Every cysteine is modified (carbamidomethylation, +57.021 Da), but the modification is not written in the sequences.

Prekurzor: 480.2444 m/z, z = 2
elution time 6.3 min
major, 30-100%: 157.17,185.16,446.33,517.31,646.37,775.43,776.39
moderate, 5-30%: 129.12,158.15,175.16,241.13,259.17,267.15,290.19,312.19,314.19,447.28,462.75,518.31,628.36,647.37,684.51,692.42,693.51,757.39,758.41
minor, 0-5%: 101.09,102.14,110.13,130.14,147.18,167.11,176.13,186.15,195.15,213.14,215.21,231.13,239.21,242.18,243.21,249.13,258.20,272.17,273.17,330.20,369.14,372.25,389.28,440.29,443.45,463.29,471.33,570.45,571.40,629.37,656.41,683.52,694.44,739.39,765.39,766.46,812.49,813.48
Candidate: AIEEAGVDR (prob. 99%)
Molecular formula: C39H66N12O16
Calculated mass: 958.4720 Da
Bond coverage: 7 of 8
Residues the ladder does not order: A1-I2
Assignments: [(157.17, "a2"), (167.11, "b2-H2O"), (175.16, "y1"), (185.16, "b2"), (259.17, "y5++"), (272.17, "y2-H2O"), (273.17, "y2-NH3"), (290.19, "y2"), (314.19, "b3"), (372.25, "y3-NH3"), (389.28, "y3"), (446.33, "y4"), (447.28, "y4 13C"), (517.31, "y5"), (518.31, "y5 13C"), (628.36, "y6-H2O"), (646.37, "y6"), (647.37, "y6 13C"), (757.39, "y7-H2O or a8"), (775.43, "y7"), (776.39, "y7 13C")]

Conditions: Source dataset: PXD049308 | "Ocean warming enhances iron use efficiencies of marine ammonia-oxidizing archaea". The biological material was derived from Nitrosopumilus maritimus SCM1. Conditions of this sample: strain: SCM1; material: whole cells; medium: trace metal clean medium with 1 mM ammonia. The peptides result from digestion with trypsin. The instrument was Orbitrap Fusion. MS2 resolution: low (0.5 m/z tolerance).